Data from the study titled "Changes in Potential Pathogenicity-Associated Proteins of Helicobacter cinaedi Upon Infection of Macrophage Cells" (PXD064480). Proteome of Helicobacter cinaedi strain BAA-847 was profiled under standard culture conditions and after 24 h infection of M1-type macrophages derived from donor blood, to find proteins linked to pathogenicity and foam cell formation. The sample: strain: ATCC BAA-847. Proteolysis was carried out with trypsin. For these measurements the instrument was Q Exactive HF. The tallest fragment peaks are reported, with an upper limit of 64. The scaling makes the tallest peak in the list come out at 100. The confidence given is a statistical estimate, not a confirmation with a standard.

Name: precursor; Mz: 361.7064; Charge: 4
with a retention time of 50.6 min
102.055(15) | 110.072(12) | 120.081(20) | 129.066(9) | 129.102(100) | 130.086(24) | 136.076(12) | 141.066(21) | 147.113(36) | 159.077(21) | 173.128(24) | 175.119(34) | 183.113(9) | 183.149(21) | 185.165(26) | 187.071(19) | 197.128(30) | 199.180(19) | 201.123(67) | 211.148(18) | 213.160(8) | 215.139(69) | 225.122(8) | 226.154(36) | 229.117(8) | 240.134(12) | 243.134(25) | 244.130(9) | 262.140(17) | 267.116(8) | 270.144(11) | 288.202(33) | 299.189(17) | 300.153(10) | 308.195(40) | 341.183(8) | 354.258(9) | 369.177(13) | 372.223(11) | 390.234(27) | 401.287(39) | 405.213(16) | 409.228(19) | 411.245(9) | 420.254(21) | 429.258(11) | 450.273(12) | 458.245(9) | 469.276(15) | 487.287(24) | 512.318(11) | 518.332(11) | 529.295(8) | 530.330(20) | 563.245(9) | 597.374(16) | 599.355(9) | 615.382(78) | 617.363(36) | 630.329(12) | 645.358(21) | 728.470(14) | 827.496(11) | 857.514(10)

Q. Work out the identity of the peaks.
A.
147.113	y1
262.140	y2
390.234	y3
518.332	y4
615.382	y5
308.195	y5^2+
728.470	y6
857.514	y7
429.258	y7^2+
187.071	b2
300.153	b3
129.102	y1-H2O
130.086	y1-NH3
244.130	y2-H2O
372.223	y3-H2O
597.374	y5-H2O
299.189	y5-H2O^2+
420.254	y7-H2O^2+
369.177	b4-H2O
159.077	a2
469.276	internal PKKD
102.055	imm. E

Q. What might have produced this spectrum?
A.
* ADISSLELPKKDK | 0.99

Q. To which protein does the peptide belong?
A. Polymer-forming cytoskeletal family protein (HCBAA847_1383, A0AAI8MN37), residues 128 to 140.